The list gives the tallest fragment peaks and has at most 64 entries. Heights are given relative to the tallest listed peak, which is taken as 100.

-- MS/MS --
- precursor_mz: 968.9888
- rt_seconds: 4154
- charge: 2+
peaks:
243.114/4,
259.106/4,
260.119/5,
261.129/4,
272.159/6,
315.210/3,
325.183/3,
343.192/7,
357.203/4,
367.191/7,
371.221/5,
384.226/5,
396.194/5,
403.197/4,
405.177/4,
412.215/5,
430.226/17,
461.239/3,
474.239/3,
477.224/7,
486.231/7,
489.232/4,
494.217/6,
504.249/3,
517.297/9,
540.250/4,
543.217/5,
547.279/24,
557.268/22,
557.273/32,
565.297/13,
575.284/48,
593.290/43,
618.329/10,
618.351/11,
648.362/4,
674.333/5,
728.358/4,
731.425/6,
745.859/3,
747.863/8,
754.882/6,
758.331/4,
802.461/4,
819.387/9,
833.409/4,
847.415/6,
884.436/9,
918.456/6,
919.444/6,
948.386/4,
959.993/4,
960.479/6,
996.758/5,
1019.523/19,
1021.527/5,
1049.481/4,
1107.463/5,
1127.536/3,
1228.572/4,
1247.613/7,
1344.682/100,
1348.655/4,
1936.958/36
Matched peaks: 272.159 b3, 325.183 b4-H2O, 343.192 b4, 412.215 b5-H2O, 430.226 b5, 489.232 YPEV internal, 517.297 y4, 543.217 PEVGC[Carbamidomethyl] internal, 565.297 a6, 575.284 b6-H2O, 593.290 b6, 618.351 y5, 731.425 y6, 745.859 y13-NH3 2+, 802.461 y7, 819.387 b8, 833.409 y15 2+, 918.456 b9, 959.993 precursor-H2O 2+, 960.479 precursor-NH3 2+, 1019.523 y9, 1247.613 y11, 1344.682 y12, 1936.958 precursor
Putative IDs:
1. AVTASYPEVGC[Carbamidomethyl]AITQELK - 0.99
PTMs: carbamidomethylation on C11 | Elemental formula: C84H137N21O29S | Monoisotopic mass: 1935.9612 Da | Precursor mass error: +1.0 ppm | Explained intensity: 59% | Backbone bonds with an ion: 11 of 17 | Measured neutral mass: 1935.963 Da | Order not shown by the fragments: A1-T3, G10-C11, Q15-K18

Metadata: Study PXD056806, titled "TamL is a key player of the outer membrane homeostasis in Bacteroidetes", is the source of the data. In terms of species, the sample is from Flavobacterium johnsoniae. Experimental condition: medium: CYE medium. Digestion: trypsin. Spectra from timsTOF Pro.